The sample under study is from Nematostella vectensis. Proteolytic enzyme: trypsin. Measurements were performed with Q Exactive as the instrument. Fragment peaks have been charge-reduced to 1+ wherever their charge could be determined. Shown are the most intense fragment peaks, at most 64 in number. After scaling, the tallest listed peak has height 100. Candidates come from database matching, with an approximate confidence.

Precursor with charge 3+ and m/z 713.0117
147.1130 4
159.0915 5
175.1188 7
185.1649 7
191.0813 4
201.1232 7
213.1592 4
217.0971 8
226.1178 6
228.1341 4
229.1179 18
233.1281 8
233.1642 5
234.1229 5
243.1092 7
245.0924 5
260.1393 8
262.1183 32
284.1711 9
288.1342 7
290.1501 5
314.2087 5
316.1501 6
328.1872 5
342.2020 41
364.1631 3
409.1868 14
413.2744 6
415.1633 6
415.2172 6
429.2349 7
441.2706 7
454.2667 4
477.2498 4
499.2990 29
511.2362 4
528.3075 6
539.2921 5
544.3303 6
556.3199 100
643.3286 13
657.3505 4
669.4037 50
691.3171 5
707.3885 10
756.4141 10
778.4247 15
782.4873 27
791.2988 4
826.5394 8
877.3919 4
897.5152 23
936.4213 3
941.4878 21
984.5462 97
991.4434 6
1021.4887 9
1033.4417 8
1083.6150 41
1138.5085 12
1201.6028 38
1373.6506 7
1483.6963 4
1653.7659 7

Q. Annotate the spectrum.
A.
- y1 +K, 147.1130
- y2 +H, 284.1711
- y5 +YFL, 707.3885
- y6 +A, 778.4247
- y7 +Y, 941.4878
- y9 +PY, 1201.6028
- y11 +GD, 1373.6506
- b2 +FN, 262.1183
- b3 +F, 409.1868
- b8, 936.4213
- y12-18, 1483.6963
- b2-17, 245.0924
- a2, 234.1229

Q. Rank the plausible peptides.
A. {"FNFLNQGDPYYAYFLHK": "99%"}

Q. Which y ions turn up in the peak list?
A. y1, y2, y5, y6, y7, y9 and y11.

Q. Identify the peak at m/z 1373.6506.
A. Ion: y11. m/z: 1373.6506. Corresponds to the last 11 residues (GDPYYAYFLHK), charge 1+.